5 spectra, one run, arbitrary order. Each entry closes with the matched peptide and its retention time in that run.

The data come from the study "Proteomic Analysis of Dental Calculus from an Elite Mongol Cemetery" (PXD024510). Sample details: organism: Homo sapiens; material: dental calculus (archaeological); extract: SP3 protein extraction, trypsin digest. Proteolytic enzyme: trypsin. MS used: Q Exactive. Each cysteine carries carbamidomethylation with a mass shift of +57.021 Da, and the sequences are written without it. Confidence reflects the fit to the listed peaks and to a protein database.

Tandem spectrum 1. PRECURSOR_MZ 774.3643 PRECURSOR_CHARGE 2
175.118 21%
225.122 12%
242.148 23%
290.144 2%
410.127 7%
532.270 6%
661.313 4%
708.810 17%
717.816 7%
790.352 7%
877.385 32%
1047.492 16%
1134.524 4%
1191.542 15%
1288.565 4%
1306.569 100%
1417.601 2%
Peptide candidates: {"IQDGSGLSQ(+0.98)EEIDR": "confident"}
Fragment assignments:
175.118 21% [y1]
225.122 12% [b2-NH3]
242.148 23% [b2]
290.144 2% [y2]
410.127 7% [unassigned]
532.270 6% [y4]
661.313 4% [y5]
708.810 17% [y13-H2O++]
717.816 7% [y13++]
790.352 7% [y6]
877.385 32% [y7]
1047.492 16% [y9]
1134.524 4% [y10]
1191.542 15% [y11]
1288.565 4% [y12-H2O]
1306.569 100% [y12]
1417.601 2% [y13-NH3]
Eluted at 28.9 min

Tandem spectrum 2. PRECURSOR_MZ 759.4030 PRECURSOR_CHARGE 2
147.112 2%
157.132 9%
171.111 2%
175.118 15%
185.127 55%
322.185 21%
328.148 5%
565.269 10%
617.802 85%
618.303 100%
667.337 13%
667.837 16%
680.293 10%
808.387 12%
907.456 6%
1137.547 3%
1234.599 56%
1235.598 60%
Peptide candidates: {"IAVPTEVKN(+0.98)NEFR": "fairly confident"}
Fragment assignments:
147.112 2% [unassigned]
157.132 9% [a2]
171.111 2% [internal-AV]
175.118 15% [y1]
185.127 55% [b2]
322.185 21% [y2]
328.148 5% [internal-PTE]
565.269 10% [y4]
617.802 85% [y10++]
618.303 100% [y10++ isotope]
667.337 13% [y11++]
667.837 16% [y11++ isotope]
680.293 10% [y5]
808.387 12% [y6]
907.456 6% [y7]
1137.547 3% [y9]
1234.599 56% [y10]
1235.598 60% [y10 isotope]
Eluted at 36.3 min

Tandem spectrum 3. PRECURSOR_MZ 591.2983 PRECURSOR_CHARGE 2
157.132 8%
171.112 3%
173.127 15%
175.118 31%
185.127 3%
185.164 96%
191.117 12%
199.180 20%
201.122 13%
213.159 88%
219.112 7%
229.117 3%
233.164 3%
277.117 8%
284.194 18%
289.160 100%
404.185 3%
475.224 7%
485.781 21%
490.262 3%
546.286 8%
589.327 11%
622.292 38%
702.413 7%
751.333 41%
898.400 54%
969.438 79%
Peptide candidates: {"VLAFEFAN(+0.98)NR": "fairly confident", "VLAFEFANN(+0.98)R": "doubtful"}
The fragments leave the site open.
Fragment assignments for the leading candidate:
157.132 8% [internal-LA-CO]
171.112 3% [unassigned]
173.127 15% [unassigned]
175.118 31% [y1]
185.127 3% [internal-LA]
185.164 96% [a2]
191.117 12% [internal-AF-CO]
199.180 20% [unassigned]
201.122 13% [unassigned]
213.159 88% [b2]
219.112 7% [internal-AF]
229.117 3% [unassigned]
233.164 3% [unassigned]
277.117 8% [internal-FE]
284.194 18% [b3]
289.160 100% [y2]
404.185 3% [y3]
475.224 7% [y4]
485.781 21% [unassigned]
490.262 3% [unassigned]
546.286 8% [unassigned]
589.327 11% [unassigned]
622.292 38% [y5]
702.413 7% [unassigned]
751.333 41% [y6]
898.400 54% [y7]
969.438 79% [y8]
Eluted at 53.5 min

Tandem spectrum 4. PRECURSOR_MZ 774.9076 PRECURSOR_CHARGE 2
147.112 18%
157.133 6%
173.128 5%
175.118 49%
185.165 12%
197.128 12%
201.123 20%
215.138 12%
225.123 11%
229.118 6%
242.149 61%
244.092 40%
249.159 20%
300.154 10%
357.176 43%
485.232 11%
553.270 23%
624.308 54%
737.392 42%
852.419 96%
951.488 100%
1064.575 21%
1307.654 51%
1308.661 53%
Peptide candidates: {"LQN(+0.98)QLVDIAGGYTR": "confident"}
Fragment assignments:
147.112 18% [unassigned]
157.133 6% [unassigned]
173.128 5% [unassigned]
175.118 49% [y1]
185.165 12% [unassigned]
197.128 12% [unassigned]
201.123 20% [internal-DI-CO]
215.138 12% [unassigned]
225.123 11% [b2-NH3]
229.118 6% [internal-DI]
242.149 61% [b2]
244.092 40% [internal-QN(+0.98)]
249.159 20% [unassigned]
300.154 10% [internal-DIA]
357.176 43% [b3]
485.232 11% [b4]
553.270 23% [y5]
624.308 54% [y6]
737.392 42% [y7]
852.419 96% [y8]
951.488 100% [y9]
1064.575 21% [y10]
1307.654 51% [y12]
1308.661 53% [y12 isotope]
Eluted at 51.6 min

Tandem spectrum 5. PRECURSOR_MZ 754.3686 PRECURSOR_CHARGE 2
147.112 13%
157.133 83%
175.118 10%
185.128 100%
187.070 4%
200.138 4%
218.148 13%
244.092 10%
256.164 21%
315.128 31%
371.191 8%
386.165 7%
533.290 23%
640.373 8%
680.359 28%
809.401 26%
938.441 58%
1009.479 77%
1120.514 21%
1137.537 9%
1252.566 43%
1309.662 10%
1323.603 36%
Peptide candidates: {"ALADQAEEFSN(+0.98)LAK": "fairly confident"}
Fragment assignments:
147.112 13% [y1]
157.133 83% [a2]
175.118 10% [unassigned]
185.128 100% [b2]
187.070 4% [internal-AD]
200.138 4% [y2-H2O]
218.148 13% [y2]
244.092 10% [internal-DQ]
256.164 21% [b3]
315.128 31% [internal-ADQ]
371.191 8% [b4]
386.165 7% [internal-ADQA]
533.290 23% [y5]
640.373 8% [unassigned]
680.359 28% [y6]
809.401 26% [y7]
938.441 58% [y8]
1009.479 77% [y9]
1120.514 21% [y10-NH3]
1137.537 9% [y10]
1252.566 43% [y11]
1309.662 10% [unassigned]
1323.603 36% [y12]
Eluted at 49.5 min